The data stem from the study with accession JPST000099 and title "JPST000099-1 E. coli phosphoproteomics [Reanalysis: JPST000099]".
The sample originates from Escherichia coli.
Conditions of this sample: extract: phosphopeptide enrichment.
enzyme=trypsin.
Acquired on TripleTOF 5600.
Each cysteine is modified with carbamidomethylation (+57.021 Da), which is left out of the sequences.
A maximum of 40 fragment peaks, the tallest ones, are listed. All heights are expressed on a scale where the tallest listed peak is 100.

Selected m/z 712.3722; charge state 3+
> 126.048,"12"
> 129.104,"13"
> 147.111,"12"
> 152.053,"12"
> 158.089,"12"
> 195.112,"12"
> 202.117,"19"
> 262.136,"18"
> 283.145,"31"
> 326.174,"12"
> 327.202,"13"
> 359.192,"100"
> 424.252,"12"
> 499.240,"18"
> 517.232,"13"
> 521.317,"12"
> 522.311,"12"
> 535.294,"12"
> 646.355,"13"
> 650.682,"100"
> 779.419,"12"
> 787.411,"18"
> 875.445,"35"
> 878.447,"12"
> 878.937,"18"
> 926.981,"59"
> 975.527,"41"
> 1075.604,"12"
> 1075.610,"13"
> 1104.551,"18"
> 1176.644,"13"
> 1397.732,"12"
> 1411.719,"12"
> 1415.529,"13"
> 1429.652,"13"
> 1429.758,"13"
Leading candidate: NAPPPTKPVETQTQSTVPDK (high, 90%)
Modifications: none; Molecular formula: C92H151N25O33; Share of listed intensity explained: 50%; Cleavages seen: 9 of 19; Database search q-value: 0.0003; Organism: Escherichia coli; Precursor neutral mass: 2134.095 Da; Stretches of unproven order: N1-A2, P5-T6, K7-E10, T11-Q12, T13-V17
Ion assignments: y1 at 147.111, y2 at 262.136, y3 at 359.192, y8 at 875.445, y10 at 1104.551, y14(2+) at 779.419, y16(2+) at 878.447, y17(2+) at 926.981, y18(2+) at 975.527, b3 at 283.145, y13-H2O at 1411.719, PP internal at 195.112, PTK internal at 327.202, PPTK internal at 424.252